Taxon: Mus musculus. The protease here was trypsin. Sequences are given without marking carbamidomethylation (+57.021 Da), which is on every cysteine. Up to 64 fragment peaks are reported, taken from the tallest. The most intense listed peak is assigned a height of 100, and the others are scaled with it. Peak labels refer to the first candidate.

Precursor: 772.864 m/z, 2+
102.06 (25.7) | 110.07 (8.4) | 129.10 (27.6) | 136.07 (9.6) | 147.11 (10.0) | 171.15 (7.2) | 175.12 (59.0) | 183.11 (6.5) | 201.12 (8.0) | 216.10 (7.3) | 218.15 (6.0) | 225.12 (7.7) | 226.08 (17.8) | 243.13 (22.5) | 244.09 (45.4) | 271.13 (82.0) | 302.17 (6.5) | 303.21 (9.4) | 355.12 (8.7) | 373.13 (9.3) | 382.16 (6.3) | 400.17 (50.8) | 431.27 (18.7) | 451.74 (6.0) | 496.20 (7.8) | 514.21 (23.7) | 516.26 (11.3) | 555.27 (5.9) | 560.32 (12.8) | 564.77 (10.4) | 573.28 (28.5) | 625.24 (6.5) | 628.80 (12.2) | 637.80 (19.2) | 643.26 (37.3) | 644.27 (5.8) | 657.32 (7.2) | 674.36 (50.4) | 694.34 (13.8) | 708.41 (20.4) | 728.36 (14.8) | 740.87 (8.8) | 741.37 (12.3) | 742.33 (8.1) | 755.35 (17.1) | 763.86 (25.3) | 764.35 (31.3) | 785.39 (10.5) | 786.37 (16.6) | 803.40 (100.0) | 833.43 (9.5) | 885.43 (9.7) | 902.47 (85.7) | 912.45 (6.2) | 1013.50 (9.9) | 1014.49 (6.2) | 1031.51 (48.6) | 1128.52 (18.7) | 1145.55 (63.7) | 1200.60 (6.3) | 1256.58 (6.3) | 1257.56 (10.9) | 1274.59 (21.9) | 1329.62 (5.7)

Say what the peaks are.
175.12 (y1), 303.21 (y2), 431.27 (y3), 560.32 (y4), 674.36 (y5), 803.40 (y6), 902.47 (y7), 451.74 (y7++), 1031.51 (y8), 516.26 (y8++), 1145.55 (y9), 573.28 (y9++), 1274.59 (y10), 637.80 (y10++), 694.34 (y11++), 271.13 (b2), 400.17 (b3), 514.21 (b4), 643.26 (b5), 742.33 (b6), 785.39 (y6-H2O), 786.37 (y6-NH3), 885.43 (y7-NH3), 1013.50 (y8-H2O), 1014.49 (y8-NH3), 1128.52 (y9-NH3), 564.77 (y9-NH3++), 1256.58 (y10-H2O), 1257.56 (y10-NH3), 628.80 (y10-H2O++), 382.16 (b3-H2O), 496.20 (b4-H2O), 625.24 (b5-H2O), 243.13 (a2), 763.86 (prec-H2O++), 764.35 (prec-NH3++), 216.10 (int(EN-CO)), 226.08 (int(EN-H2O)), 244.09 (int(EN)), 355.12 (int(ENE-H2O)), 373.13 (int(ENE)), 102.06 (Imm-E)

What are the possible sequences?
(fo)-ELENEVENEQKR, 90%

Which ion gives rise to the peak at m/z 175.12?
m/z 175.12 is assigned as y1, that is, the last residue (R), charge 1+.

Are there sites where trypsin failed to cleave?
1 left uncut: after K11.